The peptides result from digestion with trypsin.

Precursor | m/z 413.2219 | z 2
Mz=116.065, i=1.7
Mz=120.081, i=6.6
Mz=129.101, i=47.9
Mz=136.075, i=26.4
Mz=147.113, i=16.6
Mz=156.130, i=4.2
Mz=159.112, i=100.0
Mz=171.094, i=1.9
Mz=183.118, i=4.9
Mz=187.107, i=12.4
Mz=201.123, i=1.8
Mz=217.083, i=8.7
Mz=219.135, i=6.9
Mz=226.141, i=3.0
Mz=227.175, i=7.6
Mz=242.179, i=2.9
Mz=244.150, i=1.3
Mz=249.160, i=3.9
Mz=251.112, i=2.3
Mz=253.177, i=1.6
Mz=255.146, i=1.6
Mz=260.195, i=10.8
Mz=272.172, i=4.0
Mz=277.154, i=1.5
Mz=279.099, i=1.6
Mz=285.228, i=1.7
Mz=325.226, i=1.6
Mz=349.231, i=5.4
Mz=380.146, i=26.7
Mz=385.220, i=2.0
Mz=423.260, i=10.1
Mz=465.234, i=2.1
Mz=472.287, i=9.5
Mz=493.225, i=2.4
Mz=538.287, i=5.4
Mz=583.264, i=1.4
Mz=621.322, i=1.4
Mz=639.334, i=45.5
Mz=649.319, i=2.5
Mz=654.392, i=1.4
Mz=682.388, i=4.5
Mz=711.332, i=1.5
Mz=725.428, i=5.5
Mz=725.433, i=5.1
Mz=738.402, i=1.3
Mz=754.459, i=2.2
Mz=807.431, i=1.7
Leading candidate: SVTDYIK
Certainty: 0.99
Mods: none
Precursor error: +1.5 ppm
Share of listed intensity explained: 77%
Bonds covered: 6 of 6
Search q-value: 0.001
Order not fixed by the main ion series: none
Ion assignments: a2 = 159.112, y1-H2O = 129.101, y5 = 639.334, internal TDY = 380.146, imm(Y) = 136.075, y1 = 147.113, b2 = 187.107, y2 = 260.195, y3 = 423.260, internal TD = 217.083, y4 = 538.287, internal YI-CO = 249.160, internal TDYI = 493.225, internal VT = 201.123, internal DY = 279.099, internal YI = 277.154, y5-H2O = 621.322, y6 = 738.402